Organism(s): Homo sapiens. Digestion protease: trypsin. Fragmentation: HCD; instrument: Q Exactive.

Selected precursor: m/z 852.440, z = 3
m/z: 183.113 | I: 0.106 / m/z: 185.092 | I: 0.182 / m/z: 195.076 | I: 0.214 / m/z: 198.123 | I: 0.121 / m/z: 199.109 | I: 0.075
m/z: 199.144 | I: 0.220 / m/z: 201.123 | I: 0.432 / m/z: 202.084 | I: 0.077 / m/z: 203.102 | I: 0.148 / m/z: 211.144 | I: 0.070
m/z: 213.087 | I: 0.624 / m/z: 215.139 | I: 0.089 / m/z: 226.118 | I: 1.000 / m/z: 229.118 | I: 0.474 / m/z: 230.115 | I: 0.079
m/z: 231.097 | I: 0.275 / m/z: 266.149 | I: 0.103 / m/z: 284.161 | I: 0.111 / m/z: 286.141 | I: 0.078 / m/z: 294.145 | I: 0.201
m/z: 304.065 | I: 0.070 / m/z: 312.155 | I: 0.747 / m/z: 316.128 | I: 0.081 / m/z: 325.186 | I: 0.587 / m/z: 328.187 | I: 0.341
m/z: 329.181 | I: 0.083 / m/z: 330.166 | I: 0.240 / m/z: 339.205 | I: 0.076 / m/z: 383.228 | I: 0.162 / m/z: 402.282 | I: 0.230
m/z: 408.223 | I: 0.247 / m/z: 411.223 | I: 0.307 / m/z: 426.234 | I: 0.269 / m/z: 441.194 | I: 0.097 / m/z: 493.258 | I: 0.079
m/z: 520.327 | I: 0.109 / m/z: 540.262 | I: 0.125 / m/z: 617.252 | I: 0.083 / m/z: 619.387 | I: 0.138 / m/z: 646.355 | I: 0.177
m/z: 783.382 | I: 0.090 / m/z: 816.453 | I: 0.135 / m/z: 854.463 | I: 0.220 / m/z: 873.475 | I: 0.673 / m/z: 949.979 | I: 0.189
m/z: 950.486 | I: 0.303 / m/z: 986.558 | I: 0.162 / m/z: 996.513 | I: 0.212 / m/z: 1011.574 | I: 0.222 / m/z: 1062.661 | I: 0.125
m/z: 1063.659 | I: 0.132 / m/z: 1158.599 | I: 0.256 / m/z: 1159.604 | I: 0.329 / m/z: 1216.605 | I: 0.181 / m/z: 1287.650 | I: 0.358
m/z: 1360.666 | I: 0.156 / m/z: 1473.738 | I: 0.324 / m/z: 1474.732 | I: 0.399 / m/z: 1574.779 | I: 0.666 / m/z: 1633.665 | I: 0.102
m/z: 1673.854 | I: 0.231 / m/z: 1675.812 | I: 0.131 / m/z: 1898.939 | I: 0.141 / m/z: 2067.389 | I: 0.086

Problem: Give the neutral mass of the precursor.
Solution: It is 2554.298 Da, since (m/z − 1.00728) × 3 gives that value.

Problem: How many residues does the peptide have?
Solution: 22 residues long.

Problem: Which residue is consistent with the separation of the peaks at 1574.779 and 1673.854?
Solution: gap=99.075; residue=valine (V); residue mass=99.068

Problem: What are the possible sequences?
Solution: ETVVEVPQVTWED(cam)IGGLEDVKR (confidence 0.85); other (confidence 0.15)

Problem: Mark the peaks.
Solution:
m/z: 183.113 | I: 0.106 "TV-H2O internal" / m/z: 185.092 | I: 0.182 "n/a" / m/z: 195.076 | I: 0.214 "n/a" / m/z: 198.123 | I: 0.121 "PQ-CO internal" / m/z: 199.109 | I: 0.075 "n/a"
m/z: 199.144 | I: 0.220 "VV internal" / m/z: 201.123 | I: 0.432 "TV internal" / m/z: 202.084 | I: 0.077 "n/a" / m/z: 203.102 | I: 0.148 "a2" / m/z: 211.144 | I: 0.070 "n/a"
m/z: 213.087 | I: 0.624 "b2-H2O" / m/z: 215.139 | I: 0.089 "n/a" / m/z: 226.118 | I: 1.000 "PQ internal" / m/z: 229.118 | I: 0.474 "VE internal" / m/z: 230.115 | I: 0.079 "n/a"
m/z: 231.097 | I: 0.275 "b2" / m/z: 266.149 | I: 0.103 "n/a" / m/z: 284.161 | I: 0.111 "n/a" / m/z: 286.141 | I: 0.078 "D(cam)I internal" / m/z: 294.145 | I: 0.201 "n/a"
m/z: 304.065 | I: 0.070 "n/a" / m/z: 312.155 | I: 0.747 "b3-H2O" / m/z: 316.128 | I: 0.081 "WE internal" / m/z: 325.186 | I: 0.587 "VPQ internal" / m/z: 328.187 | I: 0.341 "VVE internal"
m/z: 329.181 | I: 0.083 "QVT internal" / m/z: 330.166 | I: 0.240 "b3" / m/z: 339.205 | I: 0.076 "n/a" / m/z: 383.228 | I: 0.162 "n/a" / m/z: 402.282 | I: 0.230 "y3"
m/z: 408.223 | I: 0.247 "n/a" / m/z: 411.223 | I: 0.307 "b4-H2O" / m/z: 426.234 | I: 0.269 "PQVT internal" / m/z: 441.194 | I: 0.097 "n/a" / m/z: 493.258 | I: 0.079 "n/a"
m/z: 520.327 | I: 0.109 "n/a" / m/z: 540.262 | I: 0.125 "b5-H2O" / m/z: 617.252 | I: 0.083 "n/a" / m/z: 619.387 | I: 0.138 "n/a" / m/z: 646.355 | I: 0.177 "y5"
m/z: 783.382 | I: 0.090 "n/a" / m/z: 816.453 | I: 0.135 "y7" / m/z: 854.463 | I: 0.220 "n/a" / m/z: 873.475 | I: 0.673 "y8" / m/z: 949.979 | I: 0.189 "y16^2+"
m/z: 950.486 | I: 0.303 "y16^2+ isotope" / m/z: 986.558 | I: 0.162 "y9" / m/z: 996.513 | I: 0.212 "n/a" / m/z: 1011.574 | I: 0.222 "n/a" / m/z: 1062.661 | I: 0.125 "n/a"
m/z: 1063.659 | I: 0.132 "n/a" / m/z: 1158.599 | I: 0.256 "y10" / m/z: 1159.604 | I: 0.329 "y10 isotope" / m/z: 1216.605 | I: 0.181 "n/a" / m/z: 1287.650 | I: 0.358 "y11"
m/z: 1360.666 | I: 0.156 "n/a" / m/z: 1473.738 | I: 0.324 "y12" / m/z: 1474.732 | I: 0.399 "y12 isotope" / m/z: 1574.779 | I: 0.666 "y13" / m/z: 1633.665 | I: 0.102 "n/a"
m/z: 1673.854 | I: 0.231 "y14" / m/z: 1675.812 | I: 0.131 "n/a" / m/z: 1898.939 | I: 0.141 "y16" / m/z: 2067.389 | I: 0.086 "n/a"

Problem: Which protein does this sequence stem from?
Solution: Transitional endoplasmic reticulum ATPase (VCP, P55072), residues 466 to 487.

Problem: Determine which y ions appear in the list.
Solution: y3, y5, y7, y8, y9, y10, y11, y12, y13, y14 and y16.

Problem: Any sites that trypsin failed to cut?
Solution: 1 skipped, after K21.